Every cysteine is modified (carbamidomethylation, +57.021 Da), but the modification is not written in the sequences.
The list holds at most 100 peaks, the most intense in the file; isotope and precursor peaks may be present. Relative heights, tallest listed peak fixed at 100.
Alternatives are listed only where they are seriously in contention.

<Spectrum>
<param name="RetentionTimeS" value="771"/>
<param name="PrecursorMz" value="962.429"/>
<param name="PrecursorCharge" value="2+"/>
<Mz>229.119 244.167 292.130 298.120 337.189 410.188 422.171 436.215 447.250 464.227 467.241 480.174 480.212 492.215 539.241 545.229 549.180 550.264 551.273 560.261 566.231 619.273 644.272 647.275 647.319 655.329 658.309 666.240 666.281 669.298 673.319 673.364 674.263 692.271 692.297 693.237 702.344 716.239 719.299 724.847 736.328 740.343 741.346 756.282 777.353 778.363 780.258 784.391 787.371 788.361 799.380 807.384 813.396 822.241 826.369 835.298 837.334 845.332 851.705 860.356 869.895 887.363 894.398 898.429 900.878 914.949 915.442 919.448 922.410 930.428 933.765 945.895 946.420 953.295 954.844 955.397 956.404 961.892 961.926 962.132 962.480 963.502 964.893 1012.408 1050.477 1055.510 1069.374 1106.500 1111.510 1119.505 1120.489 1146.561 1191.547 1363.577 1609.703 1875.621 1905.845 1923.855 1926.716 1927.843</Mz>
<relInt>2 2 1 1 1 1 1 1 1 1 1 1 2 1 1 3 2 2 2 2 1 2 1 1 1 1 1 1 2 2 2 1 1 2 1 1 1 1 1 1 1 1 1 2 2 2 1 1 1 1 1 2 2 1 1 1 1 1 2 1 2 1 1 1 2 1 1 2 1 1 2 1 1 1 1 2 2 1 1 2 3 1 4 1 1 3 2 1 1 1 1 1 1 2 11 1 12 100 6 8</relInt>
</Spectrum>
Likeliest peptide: WQTEM(+15.99)LPAGGTDAGAM(+15.99)QK
Assignment confidence: fairly high, 90%
Theoretical neutral mass: 1922.8502 Da; Intensity explained: 48%; Precursor neutral mass: 1922.843 Da; Residues the ladder does not order: W1-Q2, T3-E4, P7-G9, G10-T11, D12-A13, G14-K18
Assigned peaks: [(550.264, "y5"), (736.328, "y7"), (894.398, "y9"), (1119.505, "y12"), (560.261, "y12++"), (1609.703, "y16"), (545.229, "b4"), (692.271, "b5"), (719.299, "y7-NH3"), (1055.510, "y12-CH4SO"), (298.120, "b2-NH3"), (674.263, "b5-H2O"), (930.428, "precursor-CH4SO++"), (1923.855, "precursor")]

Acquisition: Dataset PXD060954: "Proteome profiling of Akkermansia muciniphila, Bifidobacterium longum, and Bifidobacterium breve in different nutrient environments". The sample analysed here came from Akkermansia muciniphila ATCC BAA-835. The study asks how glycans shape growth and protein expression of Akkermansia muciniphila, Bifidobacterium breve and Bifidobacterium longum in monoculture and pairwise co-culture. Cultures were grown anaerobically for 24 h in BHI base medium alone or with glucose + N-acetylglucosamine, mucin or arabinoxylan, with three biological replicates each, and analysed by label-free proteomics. Recorded for this sample: strain: ATCC BAA-835; treatment: monoculture; medium: BHI base medium; material: cell pellet; time: 24 h. Digest: trypsin. What were the spectra measured on? timsTOF Pro.